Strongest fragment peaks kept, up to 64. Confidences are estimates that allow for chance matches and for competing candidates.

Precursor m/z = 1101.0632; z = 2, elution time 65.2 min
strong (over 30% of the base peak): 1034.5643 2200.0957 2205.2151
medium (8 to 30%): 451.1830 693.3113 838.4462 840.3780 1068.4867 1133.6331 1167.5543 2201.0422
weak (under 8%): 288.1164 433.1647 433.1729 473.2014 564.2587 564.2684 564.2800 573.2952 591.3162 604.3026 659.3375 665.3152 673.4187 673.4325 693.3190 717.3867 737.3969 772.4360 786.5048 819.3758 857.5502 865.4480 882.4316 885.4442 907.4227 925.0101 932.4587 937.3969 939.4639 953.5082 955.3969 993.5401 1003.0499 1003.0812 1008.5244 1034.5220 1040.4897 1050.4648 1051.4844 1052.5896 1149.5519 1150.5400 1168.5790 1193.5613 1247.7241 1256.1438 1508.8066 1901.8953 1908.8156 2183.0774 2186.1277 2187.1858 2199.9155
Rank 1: DATYIEFDLVPVTNTISFR 99%
Mods: none
Bonds covered: 10 of 18
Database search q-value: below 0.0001
Measured neutral mass: 2200.112 Da
What each peak is:
1034.56  y9
1167.55  b10
1068.49  b9
451.18  b4
693.31  b6
840.38  b7
1133.63  y10
838.45  y7
737.40  y6
564.27  b5
433.17  b4-H2O
1040.49  a9
955.40  b8
665.32  a6
1050.46  b9-H2O
1508.81  y13
288.12  b3
937.40  b8-H2O
1149.55  b10-H2O

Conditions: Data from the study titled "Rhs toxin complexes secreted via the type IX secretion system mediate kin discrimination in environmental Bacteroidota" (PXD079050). Source organism: Chryseobacterium nematophagum. The sample: material: culture supernatant (secreted proteins); genotype: wild type; time: overnight culture; extract: TCA precipitation. The protease here was trypsin. MS instrument: timsTOF HT.